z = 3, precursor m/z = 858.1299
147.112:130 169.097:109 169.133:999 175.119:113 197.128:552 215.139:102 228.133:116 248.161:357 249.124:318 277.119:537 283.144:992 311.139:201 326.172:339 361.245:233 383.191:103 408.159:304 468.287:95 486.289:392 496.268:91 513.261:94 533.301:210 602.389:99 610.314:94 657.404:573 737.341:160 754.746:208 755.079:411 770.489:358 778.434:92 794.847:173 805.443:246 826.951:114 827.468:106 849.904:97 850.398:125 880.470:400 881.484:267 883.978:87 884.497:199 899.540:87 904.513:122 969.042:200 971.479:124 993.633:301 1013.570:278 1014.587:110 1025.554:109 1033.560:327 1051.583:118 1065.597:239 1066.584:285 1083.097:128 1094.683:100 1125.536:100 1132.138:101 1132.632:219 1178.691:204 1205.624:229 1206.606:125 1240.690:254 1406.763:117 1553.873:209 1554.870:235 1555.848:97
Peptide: YFPVEGLNVFDLLK[Carbamidomethyl]YDAAVITK
Certainty: fairly confident, 90%
Mods: carbamidomethylation on K14
Precursor mass error: +2.1 ppm
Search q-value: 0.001
Ion assignments:
283.144 → a2
880.470 → y8
248.161 → y2
326.172 → internal PVE
1033.560 → y18 2+
1065.597 → y9
1554.870 → y13 iso1
361.245 → y3
533.301 → y9 2+
1553.873 → y13
1178.691 → y10
311.139 → b2
969.042 → y17 2+
147.112 → y1
1083.097 → y19 2+
383.191 → internal PVEG
602.389 → y6
883.978 → y15 2+

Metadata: The sample: organism: Bdellovibrio bacteriovorus; material: cells; extract: whole cell extract; method: Q Exactive, HCD, 120 min gradient. The sample was digested using trypsin. Note that fragmentation was by HCD.